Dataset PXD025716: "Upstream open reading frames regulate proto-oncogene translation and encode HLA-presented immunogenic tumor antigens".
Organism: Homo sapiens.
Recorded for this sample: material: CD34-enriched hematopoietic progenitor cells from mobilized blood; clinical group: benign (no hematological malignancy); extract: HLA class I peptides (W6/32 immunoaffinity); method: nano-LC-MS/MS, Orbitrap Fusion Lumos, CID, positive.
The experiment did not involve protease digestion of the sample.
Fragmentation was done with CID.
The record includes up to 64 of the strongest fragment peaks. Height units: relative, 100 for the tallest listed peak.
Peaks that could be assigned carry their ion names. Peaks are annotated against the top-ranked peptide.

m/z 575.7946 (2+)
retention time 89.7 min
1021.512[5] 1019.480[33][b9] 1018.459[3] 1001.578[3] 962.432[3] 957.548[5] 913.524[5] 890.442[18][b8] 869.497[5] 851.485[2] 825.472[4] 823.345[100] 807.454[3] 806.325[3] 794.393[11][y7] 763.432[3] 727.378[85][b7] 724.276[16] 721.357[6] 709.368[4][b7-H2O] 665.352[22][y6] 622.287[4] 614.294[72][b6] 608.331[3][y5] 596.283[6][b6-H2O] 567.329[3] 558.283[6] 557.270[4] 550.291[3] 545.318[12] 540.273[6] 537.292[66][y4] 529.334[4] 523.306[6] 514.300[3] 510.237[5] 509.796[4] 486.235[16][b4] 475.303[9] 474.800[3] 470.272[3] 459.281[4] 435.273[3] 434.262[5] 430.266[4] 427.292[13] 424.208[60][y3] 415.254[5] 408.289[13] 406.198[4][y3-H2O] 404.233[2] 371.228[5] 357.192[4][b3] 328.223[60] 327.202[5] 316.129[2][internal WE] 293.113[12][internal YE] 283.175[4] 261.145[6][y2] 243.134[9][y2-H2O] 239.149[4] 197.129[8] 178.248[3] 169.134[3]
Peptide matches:
#1 GLWEGALYEI (prob. 0.99)
Modified residues: none | Theoretical neutral mass: 1149.5706 Da | Precursor error: +3.5 ppm | Taxon: Homo sapiens | Residues the ladder does not order: G1-W3
Probably co-isolated: YMDQWVPVI [z=2] - y3 = 328.223; y4 = 427.292; b5 = 724.276; b6 = 823.345